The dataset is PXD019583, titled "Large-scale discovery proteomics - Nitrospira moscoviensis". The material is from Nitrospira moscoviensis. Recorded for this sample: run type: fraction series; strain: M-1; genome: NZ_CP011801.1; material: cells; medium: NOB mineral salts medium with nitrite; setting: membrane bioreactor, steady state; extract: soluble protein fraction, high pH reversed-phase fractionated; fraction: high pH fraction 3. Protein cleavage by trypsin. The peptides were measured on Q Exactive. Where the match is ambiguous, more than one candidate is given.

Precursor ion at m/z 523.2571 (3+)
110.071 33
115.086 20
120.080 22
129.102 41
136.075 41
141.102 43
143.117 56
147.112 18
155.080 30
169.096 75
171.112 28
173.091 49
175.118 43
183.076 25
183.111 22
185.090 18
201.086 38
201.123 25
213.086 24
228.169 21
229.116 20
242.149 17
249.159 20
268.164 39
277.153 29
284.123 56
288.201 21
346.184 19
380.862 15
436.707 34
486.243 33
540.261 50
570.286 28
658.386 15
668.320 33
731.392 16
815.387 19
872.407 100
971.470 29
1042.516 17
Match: EAIDPAVGFQGHNGR (confidence 0.99)
Modified residues: none
Formula: C67H102N22O22
Theoretical neutral mass: 1566.7539 Da
Precursor error: -2.8 ppm
Neutral mass: 1566.749 Da
Order taken from the database: E1-A2, I3-D4, G11-H12, N13-G14
Annotated peaks:
110.071 33 immonium H
115.086 20 ?
120.080 22 immonium F
129.102 41 ?
136.075 41 ?
141.102 43 int PA-CO
143.117 56 int AV-CO
147.112 18 ?
155.080 30 ?
169.096 75 int PA
171.112 28 int AV
173.091 49 a2
175.118 43 y1
183.076 25 b2-H2O
183.111 22 ?
185.090 18 int DP-CO
201.086 38 b2
201.123 25 int ID-CO
213.086 24 int DP
228.169 21 ?
229.116 20 int ID
242.149 17 ?
249.159 20 ?
268.164 39 int PAV
277.153 29 ?
284.123 56 int DPA
288.201 21 ?
346.184 19 y3
380.862 15 ?
436.707 34 y8²⁺
486.243 33 y9²⁺
540.261 50 y5
570.286 28 y11²⁺
658.386 15 ?
668.320 33 y6
731.392 16 ?
815.387 19 y7
872.407 100 y8
971.470 29 y9
1042.516 17 y10